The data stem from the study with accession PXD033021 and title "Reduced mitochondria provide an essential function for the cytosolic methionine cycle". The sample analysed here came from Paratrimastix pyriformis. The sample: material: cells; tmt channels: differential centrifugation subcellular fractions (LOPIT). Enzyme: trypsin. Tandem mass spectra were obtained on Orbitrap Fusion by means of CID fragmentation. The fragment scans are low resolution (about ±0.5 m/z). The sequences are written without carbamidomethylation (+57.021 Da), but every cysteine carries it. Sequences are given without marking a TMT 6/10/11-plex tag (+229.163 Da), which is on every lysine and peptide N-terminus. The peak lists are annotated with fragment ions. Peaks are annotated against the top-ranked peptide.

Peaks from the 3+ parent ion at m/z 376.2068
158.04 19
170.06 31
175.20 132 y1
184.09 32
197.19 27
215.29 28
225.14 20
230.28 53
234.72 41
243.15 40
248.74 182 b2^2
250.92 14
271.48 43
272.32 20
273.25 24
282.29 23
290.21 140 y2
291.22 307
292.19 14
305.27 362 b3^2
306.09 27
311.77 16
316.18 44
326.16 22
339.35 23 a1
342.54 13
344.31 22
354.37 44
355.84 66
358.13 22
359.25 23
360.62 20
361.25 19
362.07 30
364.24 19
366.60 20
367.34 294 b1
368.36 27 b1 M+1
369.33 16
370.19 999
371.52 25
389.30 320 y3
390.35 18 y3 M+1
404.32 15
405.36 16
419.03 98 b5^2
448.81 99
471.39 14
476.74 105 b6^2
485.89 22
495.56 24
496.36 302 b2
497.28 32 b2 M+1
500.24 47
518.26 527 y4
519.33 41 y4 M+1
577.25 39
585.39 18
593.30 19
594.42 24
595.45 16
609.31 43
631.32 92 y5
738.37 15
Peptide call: HELEVDR (99%)
Mods: only the fixed ones | Molecular formula: C45[13C]4H80N13[15N]O16 | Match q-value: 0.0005 | Protein: Cofilin (PAPYR_2165, A0ABQ8UTA7) | Residues: 115-121 | Protein's organism: Paratrimastix pyriformis | Residues the ladder does not order: none